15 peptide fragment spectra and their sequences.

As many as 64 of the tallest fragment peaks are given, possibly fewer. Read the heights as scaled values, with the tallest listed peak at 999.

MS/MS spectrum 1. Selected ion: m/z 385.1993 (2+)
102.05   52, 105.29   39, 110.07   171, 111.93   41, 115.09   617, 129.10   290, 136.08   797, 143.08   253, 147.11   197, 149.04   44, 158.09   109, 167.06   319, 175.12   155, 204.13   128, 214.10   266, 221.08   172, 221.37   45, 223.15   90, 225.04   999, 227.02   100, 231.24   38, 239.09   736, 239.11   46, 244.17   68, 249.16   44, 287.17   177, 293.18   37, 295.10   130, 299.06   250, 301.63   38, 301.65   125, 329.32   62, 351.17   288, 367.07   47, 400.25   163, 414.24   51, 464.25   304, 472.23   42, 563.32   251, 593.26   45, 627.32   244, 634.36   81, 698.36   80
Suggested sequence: AAYLM(ox)GK (very high, 99%)
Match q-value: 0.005
Measured neutral mass: 768.384 Da
Annotated peaks:
imm. Y 136.08
a2 115.09
y4 464.25
y1-H2O 129.10
y3 351.17
b2 143.08
y5-CH4SO 563.32
y5 627.32
y1 147.11
y3-CH4SO 287.17
y4-CH4SO 400.25
y2 204.13
y6-CH4SO 634.36
y6 698.36

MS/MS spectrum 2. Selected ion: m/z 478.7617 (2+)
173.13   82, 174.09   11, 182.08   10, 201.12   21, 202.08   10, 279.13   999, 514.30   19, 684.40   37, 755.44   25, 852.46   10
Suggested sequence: NSAGIELPR (high, 90%)
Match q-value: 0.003
Measured neutral mass: 955.509 Da
Annotated peaks:
y6 684.40
y7 755.44
y4 514.30
a2 174.09
b2 202.08

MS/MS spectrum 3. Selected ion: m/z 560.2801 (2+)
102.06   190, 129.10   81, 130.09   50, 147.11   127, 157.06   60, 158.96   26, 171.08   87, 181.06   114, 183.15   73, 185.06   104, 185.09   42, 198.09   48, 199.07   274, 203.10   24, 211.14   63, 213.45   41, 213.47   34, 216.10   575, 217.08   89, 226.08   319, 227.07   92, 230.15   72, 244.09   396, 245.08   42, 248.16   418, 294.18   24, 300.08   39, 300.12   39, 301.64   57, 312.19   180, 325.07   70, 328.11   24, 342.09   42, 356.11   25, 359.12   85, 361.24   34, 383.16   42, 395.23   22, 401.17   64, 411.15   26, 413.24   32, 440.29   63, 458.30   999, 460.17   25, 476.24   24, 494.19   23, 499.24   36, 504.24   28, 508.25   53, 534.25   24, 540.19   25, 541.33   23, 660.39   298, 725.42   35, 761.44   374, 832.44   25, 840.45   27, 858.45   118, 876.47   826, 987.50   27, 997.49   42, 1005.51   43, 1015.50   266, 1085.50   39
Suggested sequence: NEDTTTPITK (very high, 99%)
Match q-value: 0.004
Measured neutral mass: 1118.546 Da
Annotated peaks:
y4 458.30
y8 876.47
a2 216.10
y2 248.16
b2 244.09
y7 761.44
b2-H2O 226.08
y6 660.39
internal DT-H2O 199.07
imm. E 102.06
internal TPI 312.19
y1 147.11
y8-H2O 858.45
b2-NH3 227.07
internal DT 217.08
b3 359.12
y1-H2O 129.10
internal PI-CO 183.15
y2-H2O 230.15
internal PI 211.14
y4-H2O 440.29
y1-NH3 130.09
y9 1005.51
b3-NH3 342.09
internal TT-H2O 185.09
internal ED 245.08
y3 361.24
internal TTPI 413.24
y9-H2O 987.50
b4 460.17
internal TT 203.10
internal TPI-H2O 294.18
y5-H2O 541.33

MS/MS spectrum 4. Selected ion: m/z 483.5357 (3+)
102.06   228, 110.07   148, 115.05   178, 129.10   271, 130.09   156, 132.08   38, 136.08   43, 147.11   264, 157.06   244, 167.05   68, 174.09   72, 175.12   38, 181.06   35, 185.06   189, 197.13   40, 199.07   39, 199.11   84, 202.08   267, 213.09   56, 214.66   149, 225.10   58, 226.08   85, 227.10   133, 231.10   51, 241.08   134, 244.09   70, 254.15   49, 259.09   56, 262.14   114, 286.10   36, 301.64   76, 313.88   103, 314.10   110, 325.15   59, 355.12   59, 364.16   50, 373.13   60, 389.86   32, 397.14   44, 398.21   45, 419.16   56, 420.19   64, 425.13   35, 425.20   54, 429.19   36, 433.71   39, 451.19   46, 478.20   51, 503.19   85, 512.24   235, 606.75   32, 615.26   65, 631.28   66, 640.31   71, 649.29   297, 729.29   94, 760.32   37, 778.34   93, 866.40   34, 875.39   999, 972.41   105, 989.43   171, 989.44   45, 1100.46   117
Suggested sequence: SNEENPEHSYDK (very high, 99%)
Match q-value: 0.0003
Measured neutral mass: 1447.585 Da
Annotated peaks:
y7 875.39
y5 649.29
y1-H2O 129.10
b2 202.08
y1 147.11
y4 512.24
imm. E 102.06
b2-NH3 185.06
y8 989.43
y1-NH3 130.09
imm. H 110.07
internal EE-H2O 241.08
internal PE 227.10
y9-H2O 1100.46
y2 262.14
b3-NH3 314.10
y8-NH3 972.41
internal PEHSYD 729.29
y6 778.34
internal NE-H2O 226.08
internal HSYD 503.19
internal PE-CO 199.11
a2 174.09
internal NE 244.09
y5-H2O 631.28
y10-H2O++ 615.26
internal NEE 373.13
internal NEE-H2O 355.12
y5++ 325.15
internal HS 225.10
internal EE 259.09
y3 425.20
internal EE-CO 231.10
internal PEH 364.16
internal PEHS 451.19
imm. Y 136.08
y6-H2O 760.32
y7-H2O++ 429.19

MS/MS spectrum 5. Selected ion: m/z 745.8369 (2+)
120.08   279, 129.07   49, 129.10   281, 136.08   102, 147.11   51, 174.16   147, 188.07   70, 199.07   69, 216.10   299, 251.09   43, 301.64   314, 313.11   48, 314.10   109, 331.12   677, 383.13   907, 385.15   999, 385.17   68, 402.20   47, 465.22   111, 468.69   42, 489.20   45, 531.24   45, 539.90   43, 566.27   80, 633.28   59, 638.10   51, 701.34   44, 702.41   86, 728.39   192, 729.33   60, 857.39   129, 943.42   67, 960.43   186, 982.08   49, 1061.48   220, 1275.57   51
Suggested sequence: TNDVTGGVNHYQW (high, 90%)
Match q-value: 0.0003
Measured neutral mass: 1489.659 Da
Annotated peaks:
b3 331.12
b2 216.10
y9 1061.48
y8 960.43
b3-NH3 314.10
imm. Y 136.08
b2-NH3 199.07
y8-NH3 943.42
y4 633.28
y11 1275.57
b3-H2O 313.11
b5 531.24

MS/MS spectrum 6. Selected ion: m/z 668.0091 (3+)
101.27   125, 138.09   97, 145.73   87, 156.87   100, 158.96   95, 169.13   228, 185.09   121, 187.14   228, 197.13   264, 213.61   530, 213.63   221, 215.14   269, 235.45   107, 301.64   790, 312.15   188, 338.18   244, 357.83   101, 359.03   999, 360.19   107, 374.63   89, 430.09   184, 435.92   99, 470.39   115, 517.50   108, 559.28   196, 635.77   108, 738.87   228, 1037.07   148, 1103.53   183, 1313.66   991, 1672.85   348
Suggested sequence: ITDPVYPIGTEKEPNNSK (high, 90%)
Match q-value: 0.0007
Measured neutral mass: 2001.005 Da
Annotated peaks:
y12 1313.66
y15 1672.85
b2 215.14
b2-H2O 197.13
a2 187.14
y13++ 738.87
y5 559.28
b3-H2O 312.15
y10 1103.53
internal PVY 360.19

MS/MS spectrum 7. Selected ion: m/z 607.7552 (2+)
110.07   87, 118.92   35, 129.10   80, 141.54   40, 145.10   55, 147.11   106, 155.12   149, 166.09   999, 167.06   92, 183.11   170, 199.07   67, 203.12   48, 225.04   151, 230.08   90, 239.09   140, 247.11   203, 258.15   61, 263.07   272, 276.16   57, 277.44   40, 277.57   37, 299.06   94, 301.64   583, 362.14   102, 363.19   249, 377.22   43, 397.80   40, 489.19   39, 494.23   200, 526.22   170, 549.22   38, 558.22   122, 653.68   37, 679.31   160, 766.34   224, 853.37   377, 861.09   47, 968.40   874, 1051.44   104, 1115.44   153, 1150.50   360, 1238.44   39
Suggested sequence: VM(ox)DSSGQMSEK (very high, 99%)
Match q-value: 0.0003
Measured neutral mass: 1213.496 Da
Annotated peaks:
y9 968.40
y8 853.37
internal M(ox)D 263.07
y3 363.19
y7 766.34
b2 247.11
y4 494.23
b2-CH4SO 183.11
y10-CH4SO++ 526.22
y6 679.31
y10 1115.44
y10++ 558.22
y1 147.11
y10-CH4SO 1051.44
b3 362.14
y1-H2O 129.10
y2-H2O 258.15
y2 276.16

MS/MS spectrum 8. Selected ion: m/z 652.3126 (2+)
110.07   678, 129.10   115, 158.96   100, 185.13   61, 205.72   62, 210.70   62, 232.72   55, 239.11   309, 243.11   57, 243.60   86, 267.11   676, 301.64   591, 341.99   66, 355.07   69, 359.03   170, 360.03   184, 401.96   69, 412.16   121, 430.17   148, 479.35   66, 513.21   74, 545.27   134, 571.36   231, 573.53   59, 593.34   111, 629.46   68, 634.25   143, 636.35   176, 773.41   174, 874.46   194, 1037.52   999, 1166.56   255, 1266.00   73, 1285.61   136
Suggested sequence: HEYTHYLQGR (very high, 99%)
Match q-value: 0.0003
Measured neutral mass: 1302.611 Da
Annotated peaks:
y8 1037.52
imm. H 110.07
b2 267.11
a2 239.11
y9 1166.56
y7 874.46
y5 636.35
y6 773.41
b3 430.17
b3-H2O 412.16
b4-H2O 513.21

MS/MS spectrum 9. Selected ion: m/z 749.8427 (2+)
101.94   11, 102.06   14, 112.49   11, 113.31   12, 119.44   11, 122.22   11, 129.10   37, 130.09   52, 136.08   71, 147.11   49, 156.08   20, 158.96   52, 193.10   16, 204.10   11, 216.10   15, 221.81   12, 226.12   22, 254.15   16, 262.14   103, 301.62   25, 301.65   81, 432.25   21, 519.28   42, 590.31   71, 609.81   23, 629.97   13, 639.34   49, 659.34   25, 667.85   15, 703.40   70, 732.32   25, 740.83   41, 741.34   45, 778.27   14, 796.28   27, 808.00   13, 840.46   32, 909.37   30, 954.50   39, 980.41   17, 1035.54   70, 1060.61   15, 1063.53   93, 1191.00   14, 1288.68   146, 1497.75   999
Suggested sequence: EGDDQNHIASGIDK (very high, 99%)
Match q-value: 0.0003
Measured neutral mass: 1497.671 Da
Annotated peaks:
y2 262.14
y6 590.31
y7 703.40
y1-NH3 130.09
y1 147.11
precursor-NH3++ 741.34
y5 519.28
precursor-H2O++ 740.83
y9 954.50
y1-H2O 129.10
y8 840.46
b8 909.37
b7 796.28
y4 432.25
b9 980.41
internal ASG 216.10
b7-H2O 778.27
a1 102.06

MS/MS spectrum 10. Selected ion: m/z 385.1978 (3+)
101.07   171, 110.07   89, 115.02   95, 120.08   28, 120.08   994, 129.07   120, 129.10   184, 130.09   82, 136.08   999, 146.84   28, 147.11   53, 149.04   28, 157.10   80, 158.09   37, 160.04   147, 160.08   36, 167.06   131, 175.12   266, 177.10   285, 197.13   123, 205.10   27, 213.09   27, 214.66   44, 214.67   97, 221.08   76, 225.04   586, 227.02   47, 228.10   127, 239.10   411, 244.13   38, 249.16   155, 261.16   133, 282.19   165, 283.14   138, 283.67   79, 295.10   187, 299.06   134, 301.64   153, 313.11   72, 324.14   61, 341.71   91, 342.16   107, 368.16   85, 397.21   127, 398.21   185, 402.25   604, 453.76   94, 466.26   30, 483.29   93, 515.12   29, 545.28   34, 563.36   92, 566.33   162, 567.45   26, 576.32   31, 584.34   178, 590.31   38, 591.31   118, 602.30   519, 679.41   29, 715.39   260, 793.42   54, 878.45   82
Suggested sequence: AGFYLGFHNK (very high, 99%)
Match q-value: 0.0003
Measured neutral mass: 1152.572 Da
Annotated peaks:
imm. Y 136.08
imm. F 120.08
y5 602.30
y6 715.39
y3 398.21
y1-H2O 129.10
a2 101.07
y2 261.16
b2 129.07
internal GFH 342.16
imm. H 110.07
internal GFY 368.16
y7 878.45
y1-NH3 130.09
y1 147.11
y2-NH3 244.13
y4 545.28

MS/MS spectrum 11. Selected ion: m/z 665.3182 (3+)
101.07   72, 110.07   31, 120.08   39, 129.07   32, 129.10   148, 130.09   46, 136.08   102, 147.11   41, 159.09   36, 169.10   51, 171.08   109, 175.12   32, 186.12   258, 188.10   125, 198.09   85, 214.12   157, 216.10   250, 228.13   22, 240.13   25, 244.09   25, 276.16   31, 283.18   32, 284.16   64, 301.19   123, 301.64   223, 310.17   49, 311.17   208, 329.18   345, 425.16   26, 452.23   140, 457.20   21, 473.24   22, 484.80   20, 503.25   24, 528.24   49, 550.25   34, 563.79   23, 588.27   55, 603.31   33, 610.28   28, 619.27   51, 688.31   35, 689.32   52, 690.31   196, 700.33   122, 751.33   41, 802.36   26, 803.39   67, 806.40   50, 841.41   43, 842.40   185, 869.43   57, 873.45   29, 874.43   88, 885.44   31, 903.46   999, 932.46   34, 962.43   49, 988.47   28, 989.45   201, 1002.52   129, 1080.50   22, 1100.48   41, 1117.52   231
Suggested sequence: AGVDAHHNLTQVYDYYK (high, 90%)
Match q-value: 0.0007
Measured neutral mass: 1992.933 Da
Annotated peaks:
y1-H2O 129.10
imm. Y 136.08
a2 101.07
y4 588.27
y2 310.17
y1-NH3 130.09
y5 751.33
y1 147.11
b7 688.31
b2 129.07
imm. H 110.07
b8 802.36
b3 228.13
y3 473.24

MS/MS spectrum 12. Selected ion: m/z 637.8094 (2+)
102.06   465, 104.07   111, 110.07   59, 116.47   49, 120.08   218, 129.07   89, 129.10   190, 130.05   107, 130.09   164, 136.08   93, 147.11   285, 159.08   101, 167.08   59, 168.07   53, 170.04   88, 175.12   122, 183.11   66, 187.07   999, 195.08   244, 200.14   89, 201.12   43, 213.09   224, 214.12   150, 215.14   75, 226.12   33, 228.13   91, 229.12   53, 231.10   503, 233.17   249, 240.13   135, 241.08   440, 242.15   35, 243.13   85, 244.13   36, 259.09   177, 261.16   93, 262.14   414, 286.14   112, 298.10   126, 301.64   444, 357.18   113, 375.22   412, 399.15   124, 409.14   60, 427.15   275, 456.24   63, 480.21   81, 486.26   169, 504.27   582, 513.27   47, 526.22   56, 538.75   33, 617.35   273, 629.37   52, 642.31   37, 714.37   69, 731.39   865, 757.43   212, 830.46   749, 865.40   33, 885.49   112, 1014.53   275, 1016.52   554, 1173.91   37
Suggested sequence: EEGEVNIELDK (very high, 99%)
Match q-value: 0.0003
Measured neutral mass: 1273.604 Da
Annotated peaks:
internal EG 187.07
y6 731.39
y7 830.46
y4 504.27
y9 1016.52
a2 231.10
a1 102.06
b2-H2O 241.08
y2 262.14
y3 375.22
y1 147.11
b4-H2O 427.15
y5 617.35
y1-H2O 129.10
b2 259.09
y4-H2O 486.26
y1-NH3 130.09
internal VN 214.12
b3-H2O 298.10
internal NIE 357.18
internal GEV 286.14
internal EG-CO 159.08
internal NI 228.13
internal NI-CO 200.14
internal IE 243.13
internal IE-CO 215.14
y6-NH3 714.37
internal EVNI 456.24
b5-H2O 526.22
internal EV 229.12
internal EV-CO 201.12
y2-H2O 244.13

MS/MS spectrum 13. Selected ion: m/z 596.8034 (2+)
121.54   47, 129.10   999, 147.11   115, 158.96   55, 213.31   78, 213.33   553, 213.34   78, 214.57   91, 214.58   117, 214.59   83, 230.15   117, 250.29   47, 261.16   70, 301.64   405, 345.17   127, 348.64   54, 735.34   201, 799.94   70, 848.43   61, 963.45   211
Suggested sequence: TKDLASNAMNK (high, 95%)
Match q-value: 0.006
Measured neutral mass: 1191.592 Da
Annotated peaks:
y1-H2O 129.10
y9 963.45
y7 735.34
b3 345.17
b2 230.15
y1 147.11
y2 261.16
y8 848.43

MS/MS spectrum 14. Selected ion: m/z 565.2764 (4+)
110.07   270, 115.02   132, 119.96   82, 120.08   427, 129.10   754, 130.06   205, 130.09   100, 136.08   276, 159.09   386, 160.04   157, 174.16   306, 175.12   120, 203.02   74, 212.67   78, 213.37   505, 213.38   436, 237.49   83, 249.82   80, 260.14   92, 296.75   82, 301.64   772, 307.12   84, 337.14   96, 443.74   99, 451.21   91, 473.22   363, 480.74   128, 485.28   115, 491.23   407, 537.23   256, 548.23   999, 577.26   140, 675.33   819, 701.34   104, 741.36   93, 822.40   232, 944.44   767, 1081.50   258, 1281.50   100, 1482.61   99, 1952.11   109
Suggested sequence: KDEFGVTWTLHPESNINDR (high, 90%)
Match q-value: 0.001
Measured neutral mass: 2257.076 Da
Annotated peaks:
y8 944.44
imm. F 120.08
imm. W 159.09
imm. H 110.07
y9 1081.50
b5 577.26
y1 175.12
y12++ 741.36

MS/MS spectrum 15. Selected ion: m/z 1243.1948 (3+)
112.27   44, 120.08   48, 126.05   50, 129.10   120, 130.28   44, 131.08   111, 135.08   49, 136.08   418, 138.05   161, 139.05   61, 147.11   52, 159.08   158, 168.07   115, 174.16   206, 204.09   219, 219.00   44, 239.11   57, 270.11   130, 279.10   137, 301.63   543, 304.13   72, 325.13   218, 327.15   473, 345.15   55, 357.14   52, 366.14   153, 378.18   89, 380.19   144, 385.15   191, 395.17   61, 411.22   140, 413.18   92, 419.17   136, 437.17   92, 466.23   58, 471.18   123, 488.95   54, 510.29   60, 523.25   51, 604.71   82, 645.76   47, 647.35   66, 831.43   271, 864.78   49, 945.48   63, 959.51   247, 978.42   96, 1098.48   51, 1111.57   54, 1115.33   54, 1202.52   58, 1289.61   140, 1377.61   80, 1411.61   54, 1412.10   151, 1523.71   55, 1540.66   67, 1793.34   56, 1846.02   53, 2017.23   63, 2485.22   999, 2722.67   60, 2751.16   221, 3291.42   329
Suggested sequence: GTYDPDGSIAGYQWDFGDGSDFSSEQNPSHVYTK (high, 90%)
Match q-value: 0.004
Measured neutral mass: 3726.563 Da
Annotated peaks:
imm. Y 136.08
y30 3291.42
y7 831.43
y24 2751.16
b2 159.08
y25++ 13C 1412.10
y11 1289.61
y3 411.22
internal PDG 270.11
y1-H2O 129.10
a2 131.08
b4 437.17
b3-H2O 304.13
y5 647.35
y8 945.48
y4 510.29
y13 1523.71
y25++ 1411.61
internal PDGS 357.14
y1 147.11
imm. F 120.08

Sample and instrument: The proteins were cleaved with trypsin. MS/MS acquired on Q Exactive HF-X. Fragment m/z values are singly charged equivalents where a charge could be assigned, and as recorded otherwise.